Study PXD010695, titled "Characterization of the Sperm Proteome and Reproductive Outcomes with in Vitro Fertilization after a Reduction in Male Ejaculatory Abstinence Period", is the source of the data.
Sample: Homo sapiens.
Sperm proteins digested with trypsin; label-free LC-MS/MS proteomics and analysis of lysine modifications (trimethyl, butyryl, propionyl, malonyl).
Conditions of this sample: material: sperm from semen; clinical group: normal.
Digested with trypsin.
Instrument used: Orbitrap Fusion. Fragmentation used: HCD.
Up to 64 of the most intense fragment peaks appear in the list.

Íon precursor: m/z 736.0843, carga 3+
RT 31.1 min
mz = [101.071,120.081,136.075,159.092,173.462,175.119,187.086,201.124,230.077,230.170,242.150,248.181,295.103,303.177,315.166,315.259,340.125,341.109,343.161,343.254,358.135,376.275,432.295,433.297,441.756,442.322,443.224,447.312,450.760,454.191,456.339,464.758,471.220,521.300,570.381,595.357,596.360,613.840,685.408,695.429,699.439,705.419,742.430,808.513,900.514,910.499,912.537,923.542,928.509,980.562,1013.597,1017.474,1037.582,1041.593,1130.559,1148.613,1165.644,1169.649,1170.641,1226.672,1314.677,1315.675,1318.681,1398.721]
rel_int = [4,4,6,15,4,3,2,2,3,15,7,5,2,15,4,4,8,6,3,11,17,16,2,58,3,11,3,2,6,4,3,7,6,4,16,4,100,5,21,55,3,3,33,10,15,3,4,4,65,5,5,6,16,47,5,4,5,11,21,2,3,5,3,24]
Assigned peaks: 101.071 imm(Q), 136.075 imm(Y), 159.092 imm(W), 230.077 int GGD, 230.170 whole tag, 242.150 int IQ, 315.259 a1, 343.161 int VQN[Deamidated], 343.254 b1, 358.135 int QGGD, 376.275 y1, 433.297 y2, 442.322 b2, 570.381 b3, 596.360 y3, 685.408 b4, 695.429 y4, 742.430 b5, 808.513 y5, 900.514 a6, 910.499 b6-H2O, 923.542 y6, 928.509 b6, 980.562 y7, 1013.597 a7, 1037.582 y8, 1041.593 b7, 1148.613 y9-NH3, 1165.644 y9, 1169.649 b8, 1226.672 b9, 1398.721 b11
Suggested sequence: [TMT6plex]-IVQN[Deamidated]GWIQGGDIVYGK[TMT6plex] (prob. 0.99)
Mods: a TMT 6/10/11-plex tag on the N-terminus, deamidation on N4 and a TMT 6/10/11-plex tag on K16
Elemental formula: C96[13C]8H162N22[15N]2O28
Cleavages seen: 15 of 15
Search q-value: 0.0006
Protein: Probable inactive peptidyl-prolyl cis-trans isomerase-like 6 (PPIL6, Q8IXY8)
Measured neutral mass: 2205.231 Da
Order taken from the database: none